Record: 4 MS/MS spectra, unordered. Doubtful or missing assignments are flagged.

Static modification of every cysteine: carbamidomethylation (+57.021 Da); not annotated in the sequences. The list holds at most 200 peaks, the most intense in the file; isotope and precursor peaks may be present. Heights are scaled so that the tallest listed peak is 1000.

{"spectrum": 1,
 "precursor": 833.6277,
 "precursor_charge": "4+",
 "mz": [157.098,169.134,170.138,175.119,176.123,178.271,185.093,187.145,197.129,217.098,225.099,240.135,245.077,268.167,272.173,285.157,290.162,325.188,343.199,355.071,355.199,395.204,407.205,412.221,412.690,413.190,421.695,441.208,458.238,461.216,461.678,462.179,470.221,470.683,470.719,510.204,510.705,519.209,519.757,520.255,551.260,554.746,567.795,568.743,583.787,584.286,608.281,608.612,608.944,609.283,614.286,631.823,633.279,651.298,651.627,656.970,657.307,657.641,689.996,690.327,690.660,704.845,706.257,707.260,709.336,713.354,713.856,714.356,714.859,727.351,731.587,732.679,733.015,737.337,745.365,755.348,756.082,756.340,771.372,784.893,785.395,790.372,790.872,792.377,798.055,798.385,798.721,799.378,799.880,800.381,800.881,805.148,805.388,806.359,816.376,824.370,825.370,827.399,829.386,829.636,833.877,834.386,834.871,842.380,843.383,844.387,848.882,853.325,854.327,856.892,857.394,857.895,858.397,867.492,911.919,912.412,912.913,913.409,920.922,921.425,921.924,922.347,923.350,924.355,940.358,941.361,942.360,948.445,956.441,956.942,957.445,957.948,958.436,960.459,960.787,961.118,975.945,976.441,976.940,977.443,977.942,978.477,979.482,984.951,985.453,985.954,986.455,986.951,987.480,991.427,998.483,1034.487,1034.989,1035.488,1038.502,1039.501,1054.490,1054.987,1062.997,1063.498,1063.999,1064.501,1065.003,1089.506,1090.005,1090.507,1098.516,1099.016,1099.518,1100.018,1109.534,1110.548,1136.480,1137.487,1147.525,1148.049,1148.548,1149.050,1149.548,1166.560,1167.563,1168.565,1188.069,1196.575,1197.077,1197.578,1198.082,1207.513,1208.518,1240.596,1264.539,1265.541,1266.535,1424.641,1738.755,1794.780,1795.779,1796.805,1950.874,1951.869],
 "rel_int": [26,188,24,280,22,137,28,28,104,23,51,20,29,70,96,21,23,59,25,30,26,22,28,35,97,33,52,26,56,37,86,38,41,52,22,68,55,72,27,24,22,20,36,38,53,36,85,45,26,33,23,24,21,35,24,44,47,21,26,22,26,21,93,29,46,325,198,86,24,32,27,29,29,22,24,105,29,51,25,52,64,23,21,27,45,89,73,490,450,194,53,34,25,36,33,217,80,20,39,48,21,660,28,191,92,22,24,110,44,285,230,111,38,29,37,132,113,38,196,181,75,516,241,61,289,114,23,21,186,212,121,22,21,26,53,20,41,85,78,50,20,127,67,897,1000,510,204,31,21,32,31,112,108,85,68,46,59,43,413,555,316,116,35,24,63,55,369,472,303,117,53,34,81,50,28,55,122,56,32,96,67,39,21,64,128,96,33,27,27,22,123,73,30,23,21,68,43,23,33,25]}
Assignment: HSLS[Phospho]SGGFSPVAGVGAQDGDYQRPHSAQPADR
Match confidence: 0.50
Next best: HSLSS[Phospho]GGFSPVAGVGAQDGDYQRPHSAQPADR, probability 0.35; HS[Phospho]LSSGGFSPVAGVGAQDGDYQRPHSAQPADR, probability 0.10
Positional isomers that this scan does not fully resolve.
Matched peaks for the first candidate:
| m/z | ion |
|---|---|
| 175.12 | y1 |
| 458.24 | y4 |
| 978.48 | y9 |
| 567.80 | y10 2+ |
| 631.82 | y11 2+ |
| 713.35 | y12 2+ |
| 799.38 | y14 2+ |
| 856.89 | y15 2+ |
| 920.92 | y16 2+ |
| 614.29 | y16 3+ |
| 956.44 | y17 2+ |
| 984.95 | y18 2+ |
| 656.97 | y18 3+ |
| 1034.49 | y19 2+ |
| 690.00 | y19 3+ |
| 1063.00 | y20 2+ |
| 1098.52 | y21 2+ |
| 732.68 | y21 3+ |
| 1148.05 | y22 2+ |
| 1196.58 | y23 2+ |
| 798.06 | y23 3+ |
| 225.10 | b2 |
| 706.26 | b7 |
| 853.33 | b8 |
| 940.36 | b9 |
| 470.68 | b9 2+ |
| 519.21 | b10 2+ |
| 1136.48 | b11 |
| 568.74 | b11 2+ |
| 1207.51 | b12 |
| 1264.54 | b13 |
| 960.46 | y9-H2O |
| 704.85 | y12-NH3 2+ |
| 790.37 | y14-H2O 2+ |
| 911.92 | y16-H2O 2+ |
| 912.41 | y16-NH3 2+ |
| 1950.87 | y18-H2O |
| 975.95 | y18-H2O 2+ |
| 976.44 | y18-NH3 2+ |
| 1054.49 | y20-NH3 2+ |
| 1089.51 | y21-H2O 2+ |
| 1090.01 | y21-NH3 2+ |
| 1188.07 | y23-NH3 2+ |
| 407.21 | b4-H3PO4 |
| 551.26 | b6-H3PO4 |
| 608.28 | b7-H3PO4 |
| 755.35 | b8-H3PO4 |
| 842.38 | b9-H3PO4 |
| 922.35 | b9-H2O |
| 421.70 | b9-H3PO4 2+ |
| 461.68 | b9-H2O 2+ |
| 470.22 | b10-H3PO4 2+ |
| 510.20 | b10-H2O 2+ |
| 1038.50 | b11-H3PO4 |
| 519.76 | b11-H3PO4 2+ |
| 1109.53 | b12-H3PO4 |
| 1166.56 | b13-H3PO4 |
| 583.79 | b13-H3PO4 2+ |
| 737.34 | b16-H2O 2+ |
| 157.10 | internal GV |
| 169.13 | internal PV-CO |
| 185.09 | internal SP |
| 197.13 | internal PV |
| 268.17 | internal PVA |
| 285.16 | internal AGVG |
| 325.19 | internal PVAG |
| 355.20 | internal SPVA |
| 170.14 | internal PV-CO iso1 |
| 176.12 | y1 iso1 |
| 462.18 | b9-H2O 2+ iso1 |
| 470.72 | b10-H3PO4 2+ iso1 |
| 510.71 | b10-H2O 2+ iso1 |
| 520.26 | b11-H3PO4 2+ iso1 |
| 584.29 | b13-H3PO4 2+ iso1 |
| 609.28 | b7-H3PO4 iso1 |
| 657.31 | y18 3+ iso1 |
| 657.64 | y18 3+ iso2 |
| 690.33 | y19 3+ iso1 |
| 690.66 | y19 3+ iso2 |
| 707.26 | b7 iso1 |
| 713.86 | y12 2+ iso1 |
| 714.36 | y12 2+ iso2 |
| 714.86 | y12 2+ iso3 |
| 733.02 | y21 3+ iso1 |
| 756.34 | b8-H3PO4 iso1 |
| 790.87 | y14-H2O 2+ iso1 |
| 798.39 | y23 3+ iso1 |
| 798.72 | y23 3+ iso2 |
| 799.88 | y14 2+ iso1 |
| 800.38 | y14 2+ iso2 |
| 800.88 | y14 2+ iso3 |
| 843.38 | b9-H3PO4 iso1 |
| 844.39 | b9-H3PO4 iso2 |
| 854.33 | b8 iso1 |
| 857.39 | y15 2+ iso1 |
| 857.90 | y15 2+ iso2 |
| 858.40 | y15 2+ iso3 |
| 912.91 | y16-NH3 2+ iso1 |
| 913.41 | y16-NH3 2+ iso2 |
| 921.43 | y16 2+ iso1 |
| 921.92 | y16 2+ iso2 |
| 923.35 | b9-H2O iso1 |
| 924.36 | b9-H2O iso2 |
| 941.36 | b9 iso1 |
| 942.36 | b9 iso2 |
| 956.94 | y17 2+ iso1 |
| 957.45 | y17 2+ iso2 |
| 957.95 | y17 2+ iso3 |
| 976.94 | y18-NH3 2+ iso1 |
| 977.44 | y18-NH3 2+ iso2 |
| 977.94 | y18-NH3 2+ iso3 |
| 979.48 | y9 iso1 |
| 985.45 | y18 2+ iso1 |
| 985.95 | y18 2+ iso2 |
| 986.46 | y18 2+ iso3 |
| 1034.99 | y19 2+ iso1 |
| 1035.49 | y19 2+ iso2 |
| 1039.50 | b11-H3PO4 iso1 |
| 1054.99 | y20-NH3 2+ iso1 |
| 1063.50 | y20 2+ iso1 |
| 1064.00 | y20 2+ iso2 |
| 1064.50 | y20 2+ iso3 |
| 1090.51 | y21-NH3 2+ iso1 |
| 1099.02 | y21 2+ iso1 |
| 1099.52 | y21 2+ iso2 |
| 1100.02 | y21 2+ iso3 |
| 1110.55 | b12-H3PO4 iso1 |
| 1137.49 | b11 iso1 |
| 1148.55 | y22 2+ iso1 |
| 1149.05 | y22 2+ iso2 |
| 1149.55 | y22 2+ iso3 |
| 1167.56 | b13-H3PO4 iso1 |
| 1168.57 | b13-H3PO4 iso2 |
| 1197.08 | y23 2+ iso1 |
| 1197.58 | y23 2+ iso2 |
| 1198.08 | y23 2+ iso3 |
| 1208.52 | b12 iso1 |
| 1265.54 | b13 iso1 |
| 1266.54 | b13 iso2 |
| 1951.87 | y18-H2O iso1 |

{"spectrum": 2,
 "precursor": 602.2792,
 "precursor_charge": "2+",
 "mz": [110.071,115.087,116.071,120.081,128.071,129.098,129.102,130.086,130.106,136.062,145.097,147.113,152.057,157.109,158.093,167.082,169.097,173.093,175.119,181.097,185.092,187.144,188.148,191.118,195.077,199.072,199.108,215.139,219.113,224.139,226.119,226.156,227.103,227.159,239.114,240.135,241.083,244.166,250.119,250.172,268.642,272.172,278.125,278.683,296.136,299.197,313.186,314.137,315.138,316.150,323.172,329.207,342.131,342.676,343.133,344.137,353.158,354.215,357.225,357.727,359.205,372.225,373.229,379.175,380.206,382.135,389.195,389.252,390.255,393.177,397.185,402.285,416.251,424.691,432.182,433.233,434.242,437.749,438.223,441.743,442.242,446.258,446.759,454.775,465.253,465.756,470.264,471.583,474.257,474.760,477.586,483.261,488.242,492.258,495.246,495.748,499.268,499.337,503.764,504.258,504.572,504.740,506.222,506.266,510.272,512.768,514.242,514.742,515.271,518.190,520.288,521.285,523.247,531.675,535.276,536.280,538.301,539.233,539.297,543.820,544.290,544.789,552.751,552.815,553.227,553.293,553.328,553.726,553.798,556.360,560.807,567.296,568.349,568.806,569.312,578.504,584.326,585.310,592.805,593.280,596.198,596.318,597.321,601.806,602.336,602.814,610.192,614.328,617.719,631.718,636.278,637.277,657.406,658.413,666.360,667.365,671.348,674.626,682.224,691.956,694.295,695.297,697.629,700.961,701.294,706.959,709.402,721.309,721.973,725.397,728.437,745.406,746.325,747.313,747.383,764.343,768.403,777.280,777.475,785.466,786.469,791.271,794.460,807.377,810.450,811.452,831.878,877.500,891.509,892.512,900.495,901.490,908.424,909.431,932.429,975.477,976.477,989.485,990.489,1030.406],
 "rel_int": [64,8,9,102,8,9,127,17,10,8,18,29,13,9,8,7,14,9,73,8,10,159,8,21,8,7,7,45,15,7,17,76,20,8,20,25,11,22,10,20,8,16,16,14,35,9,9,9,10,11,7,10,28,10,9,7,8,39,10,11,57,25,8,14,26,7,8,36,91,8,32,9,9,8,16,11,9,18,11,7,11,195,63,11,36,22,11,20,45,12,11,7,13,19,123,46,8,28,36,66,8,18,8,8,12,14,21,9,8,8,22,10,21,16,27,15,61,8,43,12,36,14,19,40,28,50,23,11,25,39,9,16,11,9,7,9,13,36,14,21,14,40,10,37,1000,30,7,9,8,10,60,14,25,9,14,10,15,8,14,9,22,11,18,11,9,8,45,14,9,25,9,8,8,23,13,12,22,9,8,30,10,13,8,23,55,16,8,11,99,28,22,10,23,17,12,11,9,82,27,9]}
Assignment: SAHTLGPT[Phospho]PSR
Match confidence: 0.95
Residues whose order the peaks leave open: S1-A2, P7-T8, P9-S10
Matched peaks:
| m/z | ion |
|---|---|
| 175.12 | y1 |
| 359.21 | y3 |
| 694.30 | y6 |
| 807.38 | y7 |
| 908.42 | y8 |
| 523.25 | y9 2+ |
| 296.14 | b3 |
| 397.19 | b4 |
| 510.27 | b5 |
| 567.30 | b6 |
| 157.11 | y1-H2O |
| 158.09 | y1-NH3 |
| 442.24 | y4-H3PO4 |
| 539.30 | y5-H3PO4 |
| 596.32 | y6-H3PO4 |
| 709.40 | y7-H3PO4 |
| 810.45 | y8-H3PO4 |
| 474.26 | y9-H3PO4 2+ |
| 514.24 | y9-H2O 2+ |
| 278.13 | b3-H2O |
| 379.18 | b4-H2O |
| 492.26 | b5-H2O |
| 747.38 | b8-H3PO4 |
| 506.22 | b10-H2O 2+ |
| 553.29 | parent-H3PO4 2+ |
| 593.28 | parent-H2O 2+ |
| 110.07 | Imm-H |
| 474.76 | y9-H3PO4 2+ iso1 |
| 514.74 | y9-H2O 2+ iso1 |
| 553.80 | parent-H3PO4 2+ iso1 |
| 597.32 | y6-H3PO4 iso1 |
| 695.30 | y6 iso1 |
| 811.45 | y8-H3PO4 iso1 |
| 909.43 | y8 iso1 |

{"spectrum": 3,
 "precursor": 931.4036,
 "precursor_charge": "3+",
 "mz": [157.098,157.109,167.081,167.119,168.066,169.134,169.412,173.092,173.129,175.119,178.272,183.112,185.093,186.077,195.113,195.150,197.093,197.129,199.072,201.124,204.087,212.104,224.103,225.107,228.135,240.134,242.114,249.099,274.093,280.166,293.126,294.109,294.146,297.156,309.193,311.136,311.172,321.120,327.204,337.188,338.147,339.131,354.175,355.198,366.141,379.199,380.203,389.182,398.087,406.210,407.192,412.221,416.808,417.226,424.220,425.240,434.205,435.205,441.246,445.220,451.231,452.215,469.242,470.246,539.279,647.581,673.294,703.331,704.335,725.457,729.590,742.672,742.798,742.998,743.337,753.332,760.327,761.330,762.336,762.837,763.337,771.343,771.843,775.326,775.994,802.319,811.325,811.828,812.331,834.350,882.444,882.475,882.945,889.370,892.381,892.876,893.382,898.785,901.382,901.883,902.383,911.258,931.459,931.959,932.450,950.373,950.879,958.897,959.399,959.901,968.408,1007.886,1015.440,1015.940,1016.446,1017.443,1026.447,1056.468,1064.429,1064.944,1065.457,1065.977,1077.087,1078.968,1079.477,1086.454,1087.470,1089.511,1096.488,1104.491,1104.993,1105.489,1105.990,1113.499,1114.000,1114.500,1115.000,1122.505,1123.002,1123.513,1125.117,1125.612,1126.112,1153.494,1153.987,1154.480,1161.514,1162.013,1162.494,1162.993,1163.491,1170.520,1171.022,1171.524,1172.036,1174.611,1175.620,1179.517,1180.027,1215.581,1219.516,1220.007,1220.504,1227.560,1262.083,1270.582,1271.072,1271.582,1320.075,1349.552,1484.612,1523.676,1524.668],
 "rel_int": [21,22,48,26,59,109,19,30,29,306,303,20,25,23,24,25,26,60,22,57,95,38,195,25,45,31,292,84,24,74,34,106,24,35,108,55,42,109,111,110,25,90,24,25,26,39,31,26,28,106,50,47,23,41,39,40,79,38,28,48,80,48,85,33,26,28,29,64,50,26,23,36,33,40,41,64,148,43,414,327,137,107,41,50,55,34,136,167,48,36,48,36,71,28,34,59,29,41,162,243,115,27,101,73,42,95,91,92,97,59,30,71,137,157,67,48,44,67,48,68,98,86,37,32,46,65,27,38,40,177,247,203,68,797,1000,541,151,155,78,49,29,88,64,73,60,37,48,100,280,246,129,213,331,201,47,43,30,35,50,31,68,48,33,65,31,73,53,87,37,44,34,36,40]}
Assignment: GPSLNPVLDYDHGSRS[Phospho]QESGYYDR
Match confidence: 0.55
Next best: GPSLNPVLDYDHGS[Phospho]RSQESGYYDR, probability 0.40
Positional isomers that this scan does not fully resolve.
Matched peaks for the first candidate:
| m/z | ion |
|---|---|
| 175.12 | y1 |
| 673.29 | y5 |
| 760.33 | y6 |
| 889.37 | y7 |
| 1484.61 | y12 |
| 742.80 | y12 2+ |
| 811.33 | y13 2+ |
| 950.37 | y15 2+ |
| 1007.89 | y16 2+ |
| 1064.43 | y17 2+ |
| 1162.49 | y19 2+ |
| 1219.52 | y20 2+ |
| 242.11 | b3 |
| 355.20 | b4 |
| 469.24 | b5 |
| 1170.52 | b21 2+ |
| 157.11 | y1-H2O |
| 435.21 | y3-H2O |
| 1086.45 | y9-H3PO4 |
| 1523.68 | y13-H3PO4 |
| 762.34 | y13-H3PO4 2+ |
| 802.32 | y13-H2O 2+ |
| 901.38 | y15-H3PO4 2+ |
| 958.90 | y16-H3PO4 2+ |
| 1015.44 | y17-H3PO4 2+ |
| 1113.50 | y19-H3PO4 2+ |
| 1153.49 | y19-H2O 2+ |
| 1270.58 | y22-H3PO4 2+ |
| 224.10 | b3-H2O |
| 337.19 | b4-H2O |
| 451.23 | b5-H2O |
| 452.22 | b5-NH3 |
| 1161.51 | b21-H2O 2+ |
| 327.20 | a4 |
| 441.25 | a5 |
| 157.10 | internal PS-CO |
| 167.08 | internal PS-H2O |
| 169.13 | internal PV-CO |
| 173.13 | internal SL-CO |
| 183.11 | internal SL-H2O |
| 185.09 | internal PS |
| 197.13 | internal PV |
| 201.12 | internal SL |
| 212.10 | internal NP |
| 228.14 | internal LN |
| 311.17 | internal NPV |
| 412.22 | internal PSLN |
| 425.24 | internal PVLD |
| 703.33 | internal PVLDYD |
| 225.11 | b3-H2O iso1 |
| 470.25 | b5 iso1 |
| 704.34 | internal PVLDYD iso1 |
| 761.33 | y6 iso1 |
| 762.84 | y13-H3PO4 2+ iso1 |
| 763.34 | y13-H3PO4 2+ iso2 |
| 811.83 | y13 2+ iso1 |
| 812.33 | y13 2+ iso2 |
| 901.88 | y15-H3PO4 2+ iso1 |
| 902.38 | y15-H3PO4 2+ iso2 |
| 950.88 | y15 2+ iso1 |
| 959.40 | y16-H3PO4 2+ iso1 |
| 959.90 | y16-H3PO4 2+ iso2 |
| 1015.94 | y17-H3PO4 2+ iso1 |
| 1016.45 | y17-H3PO4 2+ iso2 |
| 1064.94 | y17 2+ iso1 |
| 1065.46 | y17 2+ iso2 |
| 1065.98 | y17 2+ iso3 |
| 1087.47 | y9-H3PO4 iso1 |
| 1114.00 | y19-H3PO4 2+ iso1 |
| 1114.50 | y19-H3PO4 2+ iso2 |
| 1115.00 | y19-H3PO4 2+ iso3 |
| 1153.99 | y19-H2O 2+ iso1 |
| 1154.48 | y19-H2O 2+ iso2 |
| 1162.01 | b21-H2O 2+ iso1 |
| 1162.99 | y19 2+ iso1 |
| 1163.49 | y19 2+ iso2 |
| 1171.02 | b21 2+ iso1 |
| 1171.52 | b21 2+ iso2 |
| 1172.04 | b21 2+ iso3 |
| 1220.01 | y20 2+ iso1 |
| 1220.50 | y20 2+ iso2 |
| 1271.07 | y22-H3PO4 2+ iso1 |
| 1271.58 | y22-H3PO4 2+ iso2 |
| 1524.67 | y13-H3PO4 iso1 |

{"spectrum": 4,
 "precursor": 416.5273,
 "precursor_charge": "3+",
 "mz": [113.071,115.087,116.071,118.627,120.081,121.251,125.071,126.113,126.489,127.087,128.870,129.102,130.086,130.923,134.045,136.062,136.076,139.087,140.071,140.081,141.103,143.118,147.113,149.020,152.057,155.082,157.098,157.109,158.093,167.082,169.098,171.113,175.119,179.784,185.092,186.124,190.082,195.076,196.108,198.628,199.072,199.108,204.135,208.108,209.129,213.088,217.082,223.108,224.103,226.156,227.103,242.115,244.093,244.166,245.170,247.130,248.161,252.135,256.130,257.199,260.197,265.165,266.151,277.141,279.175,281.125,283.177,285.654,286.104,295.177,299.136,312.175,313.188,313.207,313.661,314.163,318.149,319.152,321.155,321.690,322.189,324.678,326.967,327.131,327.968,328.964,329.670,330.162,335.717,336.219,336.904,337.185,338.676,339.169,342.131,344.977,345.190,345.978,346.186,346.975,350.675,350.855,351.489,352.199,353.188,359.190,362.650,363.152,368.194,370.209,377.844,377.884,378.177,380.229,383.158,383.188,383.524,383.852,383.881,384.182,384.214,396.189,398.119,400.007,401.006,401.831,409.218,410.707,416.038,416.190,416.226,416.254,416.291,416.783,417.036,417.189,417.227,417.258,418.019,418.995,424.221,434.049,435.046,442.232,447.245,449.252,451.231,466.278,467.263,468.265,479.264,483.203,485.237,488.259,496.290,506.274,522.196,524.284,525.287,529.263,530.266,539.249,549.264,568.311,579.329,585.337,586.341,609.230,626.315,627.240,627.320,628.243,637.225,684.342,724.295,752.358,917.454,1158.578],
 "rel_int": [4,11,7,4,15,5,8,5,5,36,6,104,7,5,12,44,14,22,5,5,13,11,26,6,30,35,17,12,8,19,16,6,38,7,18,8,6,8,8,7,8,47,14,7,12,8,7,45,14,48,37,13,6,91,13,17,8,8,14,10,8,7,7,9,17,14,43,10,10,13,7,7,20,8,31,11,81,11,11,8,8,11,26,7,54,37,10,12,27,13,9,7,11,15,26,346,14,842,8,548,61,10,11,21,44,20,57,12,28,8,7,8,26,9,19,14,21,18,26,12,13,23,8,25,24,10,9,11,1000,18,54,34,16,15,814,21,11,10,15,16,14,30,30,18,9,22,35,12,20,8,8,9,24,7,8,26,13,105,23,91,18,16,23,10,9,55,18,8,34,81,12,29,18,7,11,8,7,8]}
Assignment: KPGPSGPSES[Phospho]PK
Match confidence: 0.95
Residues whose order the peaks leave open: K1-P2, S8-S10
Matched peaks:
| m/z | ion |
|---|---|
| 147.11 | y1 |
| 244.17 | y2 |
| 627.24 | y5 |
| 724.30 | y6 |
| 362.65 | y6 2+ |
| 483.20 | y9 2+ |
| 226.16 | b2 |
| 283.18 | b3 |
| 380.23 | b4 |
| 467.26 | b5 |
| 524.28 | b6 |
| 129.10 | y1-H2O |
| 130.09 | y1-NH3 |
| 313.19 | y3-H3PO4 |
| 157.10 | y3-H3PO4 2+ |
| 442.23 | y4-H3PO4 |
| 522.20 | y4-H2O |
| 529.26 | y5-H3PO4 |
| 609.23 | y5-H2O |
| 626.32 | y6-H3PO4 |
| 313.66 | y6-H3PO4 2+ |
| 209.13 | b2-NH3 |
| 265.17 | b3-H2O |
| 266.15 | b3-NH3 |
| 449.25 | b5-H2O |
| 506.27 | b6-H2O |
| 496.29 | a6 |
| 245.17 | y2 iso1 |
| 314.16 | y6-H3PO4 2+ iso1 |
| 363.15 | y6 2+ iso1 |
| 468.27 | b5 iso1 |
| 525.29 | b6 iso1 |
| 530.27 | y5-H3PO4 iso1 |
| 627.32 | y6-H3PO4 iso1 |
| 628.24 | y5 iso1 |

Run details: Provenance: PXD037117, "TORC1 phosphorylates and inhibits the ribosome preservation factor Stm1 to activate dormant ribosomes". Species listed for the study: Saccharomyces cerevisiae and Homo sapiens. Note that the instrument was Orbitrap Fusion Lumos.